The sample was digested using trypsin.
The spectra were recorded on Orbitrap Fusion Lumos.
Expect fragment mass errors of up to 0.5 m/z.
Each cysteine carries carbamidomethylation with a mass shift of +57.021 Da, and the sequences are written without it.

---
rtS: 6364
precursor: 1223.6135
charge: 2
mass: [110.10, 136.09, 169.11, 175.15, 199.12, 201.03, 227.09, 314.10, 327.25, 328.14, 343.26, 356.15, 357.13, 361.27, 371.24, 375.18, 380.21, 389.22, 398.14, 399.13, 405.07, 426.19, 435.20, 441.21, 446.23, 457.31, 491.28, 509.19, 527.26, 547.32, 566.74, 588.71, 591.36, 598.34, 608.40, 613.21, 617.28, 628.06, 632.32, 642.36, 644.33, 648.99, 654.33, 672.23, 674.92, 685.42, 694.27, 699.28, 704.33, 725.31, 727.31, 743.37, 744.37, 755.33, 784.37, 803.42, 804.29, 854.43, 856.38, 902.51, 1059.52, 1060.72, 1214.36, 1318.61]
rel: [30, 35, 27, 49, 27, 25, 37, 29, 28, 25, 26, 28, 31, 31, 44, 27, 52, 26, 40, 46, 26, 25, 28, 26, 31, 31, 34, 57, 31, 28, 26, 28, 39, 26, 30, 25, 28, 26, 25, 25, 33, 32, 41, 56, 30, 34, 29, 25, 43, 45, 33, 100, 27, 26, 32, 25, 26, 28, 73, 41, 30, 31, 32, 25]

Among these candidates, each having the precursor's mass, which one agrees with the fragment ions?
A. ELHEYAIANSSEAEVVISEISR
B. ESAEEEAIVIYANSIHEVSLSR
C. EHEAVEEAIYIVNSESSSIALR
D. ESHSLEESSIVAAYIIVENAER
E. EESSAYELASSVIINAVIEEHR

Final answer: A, ELHEYAIANSSEAEVVISEISR.

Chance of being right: 0.99
Matched peaks: 110.10 [imm(H)], 136.09 [imm(Y)], 175.15 [y1], 375.18 [y3], 380.21 [b3], 491.28 [b4-H2O], 509.19 [b4], 591.36 [y5], 608.40 [b11++], 644.33 [a5], 654.33 [b5-H2O], 672.23 [b5], 704.33 [y6], 725.31 [b6-H2O], 743.37 [b6], 744.37 [b6 13C], 803.42 [y7], 856.38 [b7], 902.51 [y8], 1214.36 [prec-H2O++], 1318.61 [y12]